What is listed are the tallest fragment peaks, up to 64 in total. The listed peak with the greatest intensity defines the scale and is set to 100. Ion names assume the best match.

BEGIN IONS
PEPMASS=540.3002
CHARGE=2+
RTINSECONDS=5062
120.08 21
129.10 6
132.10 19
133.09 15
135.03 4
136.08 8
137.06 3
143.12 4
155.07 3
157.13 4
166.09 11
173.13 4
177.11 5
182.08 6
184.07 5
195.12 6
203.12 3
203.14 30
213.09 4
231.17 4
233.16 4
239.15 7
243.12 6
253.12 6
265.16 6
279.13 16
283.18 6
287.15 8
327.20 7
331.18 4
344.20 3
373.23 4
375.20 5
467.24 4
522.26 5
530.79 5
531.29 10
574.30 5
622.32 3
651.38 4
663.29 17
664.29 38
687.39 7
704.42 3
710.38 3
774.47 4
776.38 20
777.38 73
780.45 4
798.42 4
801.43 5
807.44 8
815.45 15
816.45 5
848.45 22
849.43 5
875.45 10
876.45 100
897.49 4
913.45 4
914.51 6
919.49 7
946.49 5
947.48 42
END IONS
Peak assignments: {"immonium F": 120.08, "y1": 166.09, "parent-18(2+)": 531.29, "b6": 687.39, "b8": 914.51, "y2": 265.16, "y3-18": 375.20, "b5": 574.30, "b8-17": 897.49, "b7-17": 798.42, "b3": 373.23, "b6(2+)": 344.20}
Best match: KMISNLQVF, probability 90%
Elemental formula: C49H82N12O13S
Calculated monoisotopic mass: 1078.5845 Da
Share of listed intensity explained: 12%
Backbone bonds with an ion: 5 of 8
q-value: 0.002
From protein: C-X-C motif chemokine 5 (CXCL5, P42830)
Precursor neutral mass: 1078.586 Da
Stretches of unproven order: K1-I3, S4-N5

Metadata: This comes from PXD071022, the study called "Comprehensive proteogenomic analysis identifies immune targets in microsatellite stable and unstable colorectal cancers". Organism(s): Homo sapiens. Recorded for this sample: material: primary tumor tissue (colon); clinical group: colorectal adenocarcinoma; extract: HLA class I peptides (W6/32 immunoprecipitation). Protease treatment was omitted before the peptides were measured. Source instrument: Orbitrap Ascend.